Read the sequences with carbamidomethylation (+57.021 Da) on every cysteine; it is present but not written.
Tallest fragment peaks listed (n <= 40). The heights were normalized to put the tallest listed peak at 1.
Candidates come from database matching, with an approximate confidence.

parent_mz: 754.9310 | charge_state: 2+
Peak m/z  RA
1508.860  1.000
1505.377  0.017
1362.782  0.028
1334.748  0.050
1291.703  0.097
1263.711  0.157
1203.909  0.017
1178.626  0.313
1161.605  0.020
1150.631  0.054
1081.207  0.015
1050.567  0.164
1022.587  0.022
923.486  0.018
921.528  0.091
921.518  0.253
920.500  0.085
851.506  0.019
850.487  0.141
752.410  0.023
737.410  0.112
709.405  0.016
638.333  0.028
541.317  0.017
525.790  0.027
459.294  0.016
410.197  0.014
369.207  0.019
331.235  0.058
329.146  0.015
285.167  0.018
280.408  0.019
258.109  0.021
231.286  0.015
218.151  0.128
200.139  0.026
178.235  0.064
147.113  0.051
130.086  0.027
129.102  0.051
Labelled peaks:
147.113 y1 +K
218.151 y2 +A
331.235 y3 +I
459.294 y4 +Q
285.167 b2 +RQ
638.333 b5 +PQQ
737.410 b6 +V
369.207 b6++
850.487 b7 +L
921.528 b8 +A
1050.567 b9 +E
525.790 b9++
1178.626 b10 +Q
1291.703 b11 +I
129.102 y1-H2O
130.086 y1-NH3
200.139 y2-H2O
1334.748 y12-H2O
1161.605 b10-NH3
1150.631 a10
1263.711 a11
1508.860 prec
258.109 int EQ
329.146 int AEQ
Best hit: RQPQQVLAEQIAK (firm, 99%)
PTMs: none | Error: +0.2 ppm | Share of listed intensity explained: 81% | Bonds covered: 9 of 12 | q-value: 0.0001 | Source protein: DNA topoisomerase (LOC113491870, A0A7E5V9A9) | Observed mass: 1507.847 Da

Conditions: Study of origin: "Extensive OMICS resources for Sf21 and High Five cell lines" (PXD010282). The study covers Spodoptera frugiperda and Trichoplusia ni. The sample: strain: High Five; material: cells; extract: tryptic peptides, high pH reversed-phase prefractionated; method: MaxQuant Andromeda peak list, HCD FTMS. Digested with trypsin. Fragments with a clear isotope pattern were recalculated as singly charged ions.